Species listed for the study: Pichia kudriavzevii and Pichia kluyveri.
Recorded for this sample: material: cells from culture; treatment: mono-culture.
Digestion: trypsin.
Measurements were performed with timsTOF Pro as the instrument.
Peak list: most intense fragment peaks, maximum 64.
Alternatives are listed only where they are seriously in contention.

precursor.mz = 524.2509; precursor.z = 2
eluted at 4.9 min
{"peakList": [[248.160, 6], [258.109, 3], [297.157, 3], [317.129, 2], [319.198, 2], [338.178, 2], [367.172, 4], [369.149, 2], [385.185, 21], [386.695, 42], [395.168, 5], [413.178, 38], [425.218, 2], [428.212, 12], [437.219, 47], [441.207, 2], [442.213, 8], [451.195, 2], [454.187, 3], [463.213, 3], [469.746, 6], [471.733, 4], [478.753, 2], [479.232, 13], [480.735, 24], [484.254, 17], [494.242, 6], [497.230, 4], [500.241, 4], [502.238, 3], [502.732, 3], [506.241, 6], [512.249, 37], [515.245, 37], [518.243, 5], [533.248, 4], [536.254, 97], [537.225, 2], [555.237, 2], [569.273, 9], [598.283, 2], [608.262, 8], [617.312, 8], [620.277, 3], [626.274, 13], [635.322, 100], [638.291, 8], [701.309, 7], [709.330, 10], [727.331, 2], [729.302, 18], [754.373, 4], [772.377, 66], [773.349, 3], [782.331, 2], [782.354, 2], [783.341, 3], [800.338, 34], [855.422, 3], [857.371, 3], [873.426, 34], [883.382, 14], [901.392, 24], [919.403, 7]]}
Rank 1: SSTHVGC[+57.0215]ATK
Confidence: almost certain
Close rivals: none close
PTMs: carbamidomethylation on C7
Measured neutral mass: 1046.487 Da
Residues whose order the peaks leave open: none
Peak assignments: 248.160 y2+; 258.109 b3-H2O+; 317.129 internal VGC[+57.0215]; 319.198 y3+; 385.185 a4+; 386.695 y7++; 395.168 b4-H2O+; 413.178 b4+; 425.218 internal STHV; 428.212 y8-H2O++; 437.219 y8++; 451.195 b9++; 454.187 internal HVGC[+57.0215]; 471.733 y9-H2O++; 479.232 y4+; 480.735 y9++; 484.254 a5+; 494.242 b5-H2O+; 512.249 b5+; 515.245 p-H2O++; 518.243 y5-H2O+; 536.254 y5+; 569.273 b6+; 617.312 y6-H2O+; 635.322 y6+; 701.309 a7+; 729.302 b7+; 754.373 y7-H2O+; 772.377 y7+; 782.331 b8-H2O+; 800.338 b8+; 855.422 y8-H2O+; 873.426 y8+; 883.382 b9-H2O+; 901.392 b9+